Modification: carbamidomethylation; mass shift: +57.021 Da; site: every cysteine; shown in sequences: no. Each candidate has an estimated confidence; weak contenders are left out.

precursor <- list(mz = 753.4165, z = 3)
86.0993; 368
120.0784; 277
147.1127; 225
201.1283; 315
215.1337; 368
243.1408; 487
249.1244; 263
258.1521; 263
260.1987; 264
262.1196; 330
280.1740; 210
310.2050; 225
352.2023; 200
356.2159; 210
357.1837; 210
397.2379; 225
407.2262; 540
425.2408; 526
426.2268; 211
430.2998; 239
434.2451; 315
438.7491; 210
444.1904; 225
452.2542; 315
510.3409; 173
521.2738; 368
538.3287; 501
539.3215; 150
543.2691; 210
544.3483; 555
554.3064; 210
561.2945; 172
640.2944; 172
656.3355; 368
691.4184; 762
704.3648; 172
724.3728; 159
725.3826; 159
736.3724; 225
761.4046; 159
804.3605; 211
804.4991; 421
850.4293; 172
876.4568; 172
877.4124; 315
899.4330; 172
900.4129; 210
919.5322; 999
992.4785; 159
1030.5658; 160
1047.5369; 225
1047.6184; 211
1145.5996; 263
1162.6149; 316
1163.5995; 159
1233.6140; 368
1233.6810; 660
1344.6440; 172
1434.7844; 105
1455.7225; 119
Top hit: ELLSLPATSLADQDIFNAVIK (0.90)
Modified residues: none
Elemental formula: C102H168N24O33
Matched intensity: 36%
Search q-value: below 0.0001
Taxon: Homo sapiens
Order not fixed by the main ion series: E1-L3, S4-A11, D12-Q13, A18-V19
Marked peaks: L/I immonium 86.0993, F immonium 120.0784, y_1 147.1127, y_2 260.1987, b_3 356.2159, b_4-H2O 425.2408, y_4 430.2998, b_5-H2O 538.3287, y_5 544.3483, y_6 691.4184, y_7 804.4991, y_8 919.5322, y_9-NH3 1030.5658, y_10-NH3 1145.5996, y_10 1162.6149

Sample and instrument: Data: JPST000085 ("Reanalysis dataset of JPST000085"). The sample under study is from Homo sapiens. Deep single-shot proteome profiling of a human induced pluripotent stem cell line using a two-meter monolithic silica C18 capillary column without prefractionation. There are no experimental groups; runs appear to be repeated analyses of three samples. Sample details: strain: 585A1 induced pluripotent stem cell line; material: cells. The digesting enzyme was trypsin. What were the spectra measured on? TripleTOF 5600.